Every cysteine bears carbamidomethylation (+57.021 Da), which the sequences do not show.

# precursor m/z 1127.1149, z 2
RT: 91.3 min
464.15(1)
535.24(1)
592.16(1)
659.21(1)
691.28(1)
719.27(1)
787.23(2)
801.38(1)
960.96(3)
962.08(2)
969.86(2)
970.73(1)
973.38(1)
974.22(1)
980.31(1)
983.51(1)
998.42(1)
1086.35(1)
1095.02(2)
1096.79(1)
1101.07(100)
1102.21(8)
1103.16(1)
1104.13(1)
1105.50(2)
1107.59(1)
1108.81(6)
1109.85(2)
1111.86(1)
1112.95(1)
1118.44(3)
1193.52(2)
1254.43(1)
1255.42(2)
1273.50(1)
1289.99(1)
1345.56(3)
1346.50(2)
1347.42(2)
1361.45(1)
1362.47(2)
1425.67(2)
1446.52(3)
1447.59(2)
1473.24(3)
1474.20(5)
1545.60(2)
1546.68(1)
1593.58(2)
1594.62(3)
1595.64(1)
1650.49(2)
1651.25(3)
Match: QPVGVVGAVTPWNFPLAMITR - uncertain, 60%
Neutral mass: 2252.215 Da
Fragment ions: 1345.56 is y11 | 1346.50 is y11 13C | 1446.52 is y12 | 1447.59 is y12 13C

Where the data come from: The enzyme used for digestion was trypsin. Frag. method: CID. Expect fragment mass errors of up to 0.5 m/z.